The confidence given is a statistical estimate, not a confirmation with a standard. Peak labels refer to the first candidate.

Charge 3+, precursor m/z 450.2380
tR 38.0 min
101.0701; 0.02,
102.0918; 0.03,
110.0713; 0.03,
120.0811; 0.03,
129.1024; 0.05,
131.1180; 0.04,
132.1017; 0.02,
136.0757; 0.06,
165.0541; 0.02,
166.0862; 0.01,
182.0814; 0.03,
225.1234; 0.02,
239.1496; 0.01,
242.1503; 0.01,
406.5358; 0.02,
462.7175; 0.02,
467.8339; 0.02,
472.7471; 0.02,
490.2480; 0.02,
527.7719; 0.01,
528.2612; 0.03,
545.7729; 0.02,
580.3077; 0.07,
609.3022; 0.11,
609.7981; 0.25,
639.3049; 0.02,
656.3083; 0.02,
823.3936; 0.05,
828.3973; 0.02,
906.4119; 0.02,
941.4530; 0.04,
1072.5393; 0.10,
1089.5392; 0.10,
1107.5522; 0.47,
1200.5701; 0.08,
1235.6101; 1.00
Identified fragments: 101.0701 Q immonium, 136.0757 Y immonium, 182.0814 y1, 225.1234 b2-NH3, 242.1503 b2, 490.2480 y8 2+, 527.7719 b9 2+, 580.3077 y4, 609.3022 y10-H2O 2+, 609.7981 y10-NH3 2+, 823.3936 y7, 1089.5392 y9-H2O, 1107.5522 y9, 1235.6101 y10
Leading candidate: IQQRGGEERLY
Confidence in the match: 99%
Modified residues: none
Error: +2.0 ppm
Share of listed intensity explained: 77%
Backbone bonds with an ion: 7 of 10
Protein match: Hypoxia-inducible factor 1-alpha inhibitor (HIF1AN, Q9NWT6)
Residues: 135-145

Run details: The origin of the sample is Homo sapiens. Recorded for this sample: extract: MHC class I immunoprecipitated peptides. No enzymatic digestion preceded the measurement of these peptides. Note that the instrument was orbitrap.